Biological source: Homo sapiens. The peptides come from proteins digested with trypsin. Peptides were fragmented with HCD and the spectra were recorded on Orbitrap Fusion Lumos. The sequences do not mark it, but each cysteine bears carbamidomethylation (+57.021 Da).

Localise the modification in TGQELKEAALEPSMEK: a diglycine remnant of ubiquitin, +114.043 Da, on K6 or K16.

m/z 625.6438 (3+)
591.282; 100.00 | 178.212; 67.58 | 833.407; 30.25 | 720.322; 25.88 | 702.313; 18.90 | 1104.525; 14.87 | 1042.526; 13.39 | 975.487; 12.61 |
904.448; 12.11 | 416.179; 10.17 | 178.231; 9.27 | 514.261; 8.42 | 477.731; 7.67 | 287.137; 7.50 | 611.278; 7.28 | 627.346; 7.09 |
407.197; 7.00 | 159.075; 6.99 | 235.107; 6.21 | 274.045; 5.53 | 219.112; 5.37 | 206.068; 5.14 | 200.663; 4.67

The site of modification is K6; the peptide is TGQELK[GG]EAALEPSMEK. It is K6, and not K16, that fits y5 at 591.282, y6 at 720.322 and y7 at 833.407.

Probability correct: 0.99
Annotated peaks: 407.197 is y3 +MEK | 591.282 is y5 +PS | 720.322 is y6 +E | 833.407 is y7 +L | 904.448 is y8 +A | 975.487 is y9 +A | 1104.525 is y10 +E | 159.075 is b2 +TG | 287.137 is b3 +Q | 416.179 is b4 +E | 1042.526 is b9 | 702.313 is y6-H2O | 477.731 is b8-NH3²⁺ | 514.261 is internal K[GG]EAA